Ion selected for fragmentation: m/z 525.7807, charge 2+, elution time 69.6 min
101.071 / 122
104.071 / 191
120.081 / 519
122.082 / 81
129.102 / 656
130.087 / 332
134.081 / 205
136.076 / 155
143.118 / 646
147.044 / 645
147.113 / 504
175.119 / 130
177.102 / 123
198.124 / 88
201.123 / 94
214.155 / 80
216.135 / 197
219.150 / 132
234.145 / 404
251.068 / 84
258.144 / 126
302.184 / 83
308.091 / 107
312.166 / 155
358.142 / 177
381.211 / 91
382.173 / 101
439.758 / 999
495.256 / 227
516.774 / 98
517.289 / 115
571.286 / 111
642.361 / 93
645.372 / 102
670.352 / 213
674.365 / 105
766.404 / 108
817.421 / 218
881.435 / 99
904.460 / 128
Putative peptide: [Carbamidomethyl]-DLREVFSK
Conf.: 50%
Alternative assignments: D[Carbamidomethyl]LREVFSK (40%)
Localization is not certain.
Protein match: Transformer-2 protein homolog beta (TRA2B, P62995); Neutral mass: 1049.547 Da
Ions assigned (best match):
* 120.08 = immonium F
* 129.10 = y1-18
* 130.09 = y1-17
* 147.11 = y1
* 216.14 = y2-18
* 234.15 = y2
* 258.14 = a2
* 381.21 = y3
* 439.76 = y7^2
* 516.77 = p-18^2
* 571.29 = b4
* 642.36 = a5
* 670.35 = b5
* 817.42 = b6
* 904.46 = b7

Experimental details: The specimen is from Homo sapiens. Sample conditions: material: CD4+ T helper cells (TH0 culture); treatment: UV crosslinking; extract: oligo-dT RNA interactome capture eluate, RNase treated. The proteins were cleaved with trypsin. Peptides were fragmented with HCD and the spectra were recorded on Q Exactive HF.